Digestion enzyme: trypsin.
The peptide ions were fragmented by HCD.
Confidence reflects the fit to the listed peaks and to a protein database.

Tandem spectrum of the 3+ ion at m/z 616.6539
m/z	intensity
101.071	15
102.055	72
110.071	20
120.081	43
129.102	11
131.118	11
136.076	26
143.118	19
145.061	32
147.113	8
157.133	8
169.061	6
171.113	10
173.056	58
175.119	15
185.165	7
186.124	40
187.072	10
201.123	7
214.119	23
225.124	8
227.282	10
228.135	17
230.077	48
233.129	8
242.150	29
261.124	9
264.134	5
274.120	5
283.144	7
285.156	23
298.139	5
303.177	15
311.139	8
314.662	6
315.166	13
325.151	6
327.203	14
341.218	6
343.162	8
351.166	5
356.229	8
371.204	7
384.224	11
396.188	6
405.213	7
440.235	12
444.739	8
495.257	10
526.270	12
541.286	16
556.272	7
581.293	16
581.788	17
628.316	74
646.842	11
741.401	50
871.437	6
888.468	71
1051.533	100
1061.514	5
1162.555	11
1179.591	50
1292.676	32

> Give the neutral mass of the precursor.
First m/z − 1.00728, then × 3: 1846.940 Da.

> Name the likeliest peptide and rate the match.
1. [Carbamyl]-EGLNVLQYFISTHGAR (prob. 90%)

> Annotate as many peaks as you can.
101.071 imm Q
102.055 imm E
110.071 imm H
120.081 imm F
136.076 imm Y
143.118 internal GL-28
145.061 a1
171.113 internal GL
173.056 b1
175.119 y1
186.124 internal NV-28
201.123 internal IS
214.119 internal NV
228.135 internal LN
230.077 b2
242.150 internal LQ
283.144 internal YF-28
285.156 internal GLN
303.177 y3
311.139 internal YF
314.662 y6^2
315.166 a3
325.151 b3-18
327.203 internal LNV
341.218 internal VLQ
343.162 b3
371.204 y7^2
384.224 internal GLNV
405.213 internal LQY
440.235 y4
444.739 y8^2
526.270 y9^2
541.286 y5
556.272 b5
581.293 y10-18^2
581.788 y10-17^2
628.316 y6
646.842 y11^2
741.401 y7
871.437 y8-17
888.468 y8
1051.533 y9
1162.555 y10-17
1179.591 y10
1292.676 y11

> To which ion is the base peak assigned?
At m/z 1051.533: y9, corresponding to the last 9 residues (YFISTHGAR), charge 1+.

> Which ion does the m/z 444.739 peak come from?
The peak at m/z 444.739 is assigned to y8^2, which represents the last 8 residues (FISTHGAR), charge 2+.